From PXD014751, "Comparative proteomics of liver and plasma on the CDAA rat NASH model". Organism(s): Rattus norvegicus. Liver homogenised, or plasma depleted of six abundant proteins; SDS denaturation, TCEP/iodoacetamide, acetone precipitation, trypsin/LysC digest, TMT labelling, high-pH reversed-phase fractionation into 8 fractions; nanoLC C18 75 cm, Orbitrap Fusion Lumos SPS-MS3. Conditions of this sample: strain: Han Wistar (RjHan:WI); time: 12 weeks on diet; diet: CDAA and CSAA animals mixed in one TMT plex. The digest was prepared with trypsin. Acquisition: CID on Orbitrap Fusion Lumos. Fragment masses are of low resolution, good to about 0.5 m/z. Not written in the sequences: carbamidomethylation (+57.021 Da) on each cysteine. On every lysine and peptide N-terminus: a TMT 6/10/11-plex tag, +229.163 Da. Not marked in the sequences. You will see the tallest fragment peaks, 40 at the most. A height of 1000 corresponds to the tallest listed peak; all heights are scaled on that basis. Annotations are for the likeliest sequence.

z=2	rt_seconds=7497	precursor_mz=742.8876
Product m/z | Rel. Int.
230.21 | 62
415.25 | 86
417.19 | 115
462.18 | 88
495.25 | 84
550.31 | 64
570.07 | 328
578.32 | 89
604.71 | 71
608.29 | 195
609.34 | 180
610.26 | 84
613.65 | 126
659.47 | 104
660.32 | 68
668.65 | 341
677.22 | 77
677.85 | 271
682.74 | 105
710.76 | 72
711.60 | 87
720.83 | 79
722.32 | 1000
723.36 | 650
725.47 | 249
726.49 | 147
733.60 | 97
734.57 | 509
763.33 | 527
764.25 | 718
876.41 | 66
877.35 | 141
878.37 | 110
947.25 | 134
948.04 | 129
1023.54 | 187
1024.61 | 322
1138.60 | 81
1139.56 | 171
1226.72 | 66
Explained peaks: b4 = 722.32, y7 = 763.33, b8²⁺ = 570.07, b3 = 608.29, b7 = 1023.54, y8 = 877.35, precursor-H2O²⁺ = 733.60, y4 = 462.18, b2 = 495.25, b8 = 1138.60, b10²⁺ = 677.22, b6 = 876.41
Possible peptides:
1. QHLNPGFN(deam)SQL (0.98)
Modifications: deamidation on N8
Elemental formula: C63[13C]4H102N17[15N]O20
Calculated mass: 1483.7622 Da
Backbone bonds with an ion: 7 of 10
Protein match: Bile acid-CoA:amino acid N-acyltransferase (Baat, Q63276)
Residues: 410-420
Taxon: Rattus norvegicus
Residues whose order the peaks leave open: Q1-H2, P5-G6, S9-Q10